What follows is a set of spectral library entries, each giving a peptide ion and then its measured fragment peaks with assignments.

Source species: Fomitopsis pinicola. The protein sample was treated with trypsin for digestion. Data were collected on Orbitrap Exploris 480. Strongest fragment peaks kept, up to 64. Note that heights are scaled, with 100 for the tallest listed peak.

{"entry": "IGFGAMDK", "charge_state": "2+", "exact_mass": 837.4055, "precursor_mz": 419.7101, "mz_values": [120.081, 129.103, 130.086, 142.122, 143.118, 147.114, 149.024, 171.113, 173.130, 175.120, 178.053, 187.144, 205.097, 215.139, 226.546, 262.142, 276.135, 295.255, 306.987, 333.157, 393.181, 400.982, 401.990, 446.223, 447.796, 464.209, 510.215, 521.241, 544.076, 559.300, 623.300, 668.310, 692.295, 725.327, 729.351, 762.527], "intensity_values": [31, 10, 6, 3, 8, 9, 13, 8, 3, 5, 4, 44, 4, 5, 100, 10, 6, 3, 7, 9, 10, 4, 4, 4, 3, 4, 4, 15, 3, 22, 15, 9, 3, 40, 3, 3], "annotation": ["imm. F", "y1-H2O", "y1-NH3", "", "a2", "y1", "", "b2", "", "", "", "", "", "", "", "y2", "internal FGA", "", "", "internal GFGA", "y3", "", "", "", "", "", "", "y5", "", "", "", "y6", "", "y7", "", ""]}
Estimated confidence: firm

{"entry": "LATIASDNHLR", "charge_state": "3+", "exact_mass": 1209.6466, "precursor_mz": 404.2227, "mz_values": [120.081, 129.102, 130.087, 136.076, 138.035, 147.113, 157.133, 168.998, 174.180, 175.118, 185.128, 187.144, 199.180, 215.140, 223.157, 225.099, 226.544, 226.574, 246.046, 251.151, 253.093, 271.176, 288.202, 289.984, 304.909, 308.903, 309.920, 310.998, 328.921, 347.723, 371.182, 387.720, 406.706, 439.840, 470.249, 539.311, 541.346, 557.375, 583.343, 680.394, 741.365, 812.400, 813.391, 1123.873], "intensity_values": [11, 31, 18, 16, 8, 36, 19, 10, 8, 37, 19, 49, 17, 10, 12, 11, 100, 12, 7, 8, 27, 9, 8, 11, 10, 9, 15, 9, 10, 9, 7, 15, 23, 10, 10, 15, 14, 44, 10, 10, 22, 37, 9, 11], "annotation": ["", "", "", "", "", "", "a2", "", "", "y1", "b2", "", "", "", "", "", "", "", "", "", "", "y2-NH3", "y2", "", "", "", "", "", "", "", "y6^2", "", "y7^2", "", "", "y4", "", "", "", "", "y6", "y7", "", ""]}
Estimated confidence: firm

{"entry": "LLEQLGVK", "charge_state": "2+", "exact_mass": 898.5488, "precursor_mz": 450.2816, "mz_values": [120.081, 129.102, 130.087, 136.076, 137.650, 147.113, 169.133, 175.119, 186.124, 187.144, 197.108, 197.129, 199.181, 207.113, 217.137, 226.551, 227.176, 234.145, 235.109, 244.166, 245.130, 260.145, 272.179, 292.803, 303.205, 310.216, 347.229, 416.285, 439.851, 446.292, 467.840, 543.355, 544.349, 619.128, 655.383, 664.366, 673.391, 687.407, 731.426, 786.476, 787.469, 853.927, 857.473], "intensity_values": [51, 77, 14, 12, 6, 20, 30, 13, 7, 12, 6, 23, 48, 35, 28, 100, 9, 16, 6, 12, 11, 8, 18, 7, 12, 8, 10, 12, 6, 8, 12, 23, 17, 6, 9, 7, 41, 6, 7, 20, 11, 7, 10], "annotation": ["", "y1-H2O", "y1-NH3", "", "", "y1", "", "", "", "", "", "", "a2", "", "", "", "b2", "", "", "", "", "", "", "", "y3", "", "", "y4", "", "", "", "", "y5", "", "y6-H2O", "", "y6", "", "", "y7", "", "", ""]}
Estimated confidence: good
Close rivals: LIEQLGVK (speculative)